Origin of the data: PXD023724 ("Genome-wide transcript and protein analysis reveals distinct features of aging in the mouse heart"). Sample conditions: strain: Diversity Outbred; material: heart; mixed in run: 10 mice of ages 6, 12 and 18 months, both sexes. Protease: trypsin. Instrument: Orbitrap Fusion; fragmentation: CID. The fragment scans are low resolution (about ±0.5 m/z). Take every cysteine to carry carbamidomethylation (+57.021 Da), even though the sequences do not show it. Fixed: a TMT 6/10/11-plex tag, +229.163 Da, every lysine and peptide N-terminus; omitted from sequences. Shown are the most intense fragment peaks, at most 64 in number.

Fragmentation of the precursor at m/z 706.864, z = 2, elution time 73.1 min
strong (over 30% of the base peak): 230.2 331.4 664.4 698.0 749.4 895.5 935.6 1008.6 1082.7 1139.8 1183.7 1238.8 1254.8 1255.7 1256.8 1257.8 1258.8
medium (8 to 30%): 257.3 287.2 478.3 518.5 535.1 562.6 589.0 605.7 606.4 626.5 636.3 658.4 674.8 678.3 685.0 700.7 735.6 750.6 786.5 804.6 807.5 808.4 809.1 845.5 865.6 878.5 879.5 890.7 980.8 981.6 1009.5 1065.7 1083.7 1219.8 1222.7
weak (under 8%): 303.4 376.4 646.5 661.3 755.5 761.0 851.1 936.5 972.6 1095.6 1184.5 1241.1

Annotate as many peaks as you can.
1082.7 y9+; 664.4 b4+; 698.0 p-H2O++; 749.4 y6+; 1238.8 b9+; 1139.8 b8+; 935.6 y8+; 895.5 b6+; 1008.6 b7+; 331.4 b1+; 478.3 b2+; 735.6 b5+; 678.3 y5+; 878.5 y7+; 518.5 y4+; 1083.7 y9+ M+1; 257.3 y2-NH3+; 1009.5 b7+ M+1; 879.5 y7+ M+1; 303.4 a1+; 646.5 b4-H2O+; 661.3 y5-NH3+; 936.5 y8+ M+1

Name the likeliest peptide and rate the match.
TFGEACLMVR, probability 0.99

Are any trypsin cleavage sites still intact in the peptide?
No, none.

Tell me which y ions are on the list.
y4, y5, y6, y7, y8 and y9.

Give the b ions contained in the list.
b1, b2, b4, b5, b6, b7, b8 and b9.

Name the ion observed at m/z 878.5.
At m/z 878.5 the ion is y7+, which denotes the last 7 residues (EACLMVR), charge 1+.